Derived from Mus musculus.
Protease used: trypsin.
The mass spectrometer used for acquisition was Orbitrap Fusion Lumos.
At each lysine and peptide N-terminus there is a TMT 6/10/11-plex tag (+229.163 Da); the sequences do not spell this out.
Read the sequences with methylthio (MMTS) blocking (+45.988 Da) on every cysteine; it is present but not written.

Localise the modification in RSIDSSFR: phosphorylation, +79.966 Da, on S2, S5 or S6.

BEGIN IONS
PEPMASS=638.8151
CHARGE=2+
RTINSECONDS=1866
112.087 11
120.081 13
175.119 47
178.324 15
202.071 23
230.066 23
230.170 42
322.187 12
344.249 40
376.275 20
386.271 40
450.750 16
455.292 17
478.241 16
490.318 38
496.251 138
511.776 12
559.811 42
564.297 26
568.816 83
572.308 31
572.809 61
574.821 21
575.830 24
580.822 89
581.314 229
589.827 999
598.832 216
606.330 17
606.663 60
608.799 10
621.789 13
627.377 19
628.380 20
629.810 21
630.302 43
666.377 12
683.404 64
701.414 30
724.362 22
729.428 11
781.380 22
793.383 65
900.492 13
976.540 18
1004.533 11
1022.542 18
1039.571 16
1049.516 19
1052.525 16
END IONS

y4 at 496.251, y6 at 724.362 and b4 at 781.380: consistent with S2, not with S5. The observation of y4 at 496.251, y6 at 724.362 and b4 at 781.380 is consistent with S2 and inconsistent with S6. Result: site S2, RS(ph)IDSSFR.

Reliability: 99%
Peak identities: 112.087: R-NH3 immonium, 120.081: F immonium, 175.119: y1, 230.170: whole tag, 322.187: y2, 386.271: b1, 455.292: b2-H3PO4, 478.241: y4-H2O, 496.251: y4, 589.827: parent-H3PO4(2+), 629.810: parent-H2O(2+), 630.302: parent-NH3(2+), 683.404: b4-H3PO4, 724.362: y6, 781.380: b4, 793.383: y7-H3PO4, 1004.533: b7-H3PO4